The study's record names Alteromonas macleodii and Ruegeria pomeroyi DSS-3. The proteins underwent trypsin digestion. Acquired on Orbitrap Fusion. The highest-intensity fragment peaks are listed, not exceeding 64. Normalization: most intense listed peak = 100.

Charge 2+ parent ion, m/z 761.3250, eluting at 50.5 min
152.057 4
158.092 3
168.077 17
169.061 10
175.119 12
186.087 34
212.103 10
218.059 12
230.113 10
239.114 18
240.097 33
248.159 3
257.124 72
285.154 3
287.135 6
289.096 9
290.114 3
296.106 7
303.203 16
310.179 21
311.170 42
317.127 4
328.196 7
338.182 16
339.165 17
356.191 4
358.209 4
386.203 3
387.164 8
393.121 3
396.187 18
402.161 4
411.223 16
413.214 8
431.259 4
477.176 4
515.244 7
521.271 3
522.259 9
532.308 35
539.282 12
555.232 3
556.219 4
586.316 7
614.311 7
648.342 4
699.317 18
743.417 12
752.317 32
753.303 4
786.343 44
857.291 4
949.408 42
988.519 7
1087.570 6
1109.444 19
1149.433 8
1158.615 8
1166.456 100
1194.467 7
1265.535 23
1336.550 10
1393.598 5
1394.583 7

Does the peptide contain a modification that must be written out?
Yes, the peptide carries carbamidomethylation on C6 and carbamidomethylation on C9.

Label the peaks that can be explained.
310.179	y2
411.223	y3
539.282	y4
699.317	y5
786.343	y6
949.408	y7
1109.444	y8
555.232	y8²⁺
1166.456	y9
1265.535	y10
1336.550	y11
1393.598	y12
186.087	b2
257.124	b3
356.191	b4
413.214	b5
521.271	y4-H2O
522.259	y4-NH3
1149.433	y9-NH3
168.077	b2-H2O
169.061	b2-NH3
239.114	b3-H2O
240.097	b3-NH3
338.182	b4-H2O
339.165	b4-NH3
396.187	b5-NH3
556.219	b6-NH3
1194.467	b11-H2O
158.092	a2
328.196	a4
752.317	parent-H2O²⁺
212.103	internal-QT-H2O
218.059	internal-GC[Carbamidomethyl]
230.113	internal-QT
285.154	internal-GAVG
289.096	internal-C[Carbamidomethyl]Q
317.127	internal-VGC[Carbamidomethyl]
477.176	internal-SC[Carbamidomethyl]QT

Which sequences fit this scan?
#1 QGAVGC[Carbamidomethyl]YSC[Carbamidomethyl]QTYK - confident

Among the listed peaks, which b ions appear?
b2, b3, b4 and b5.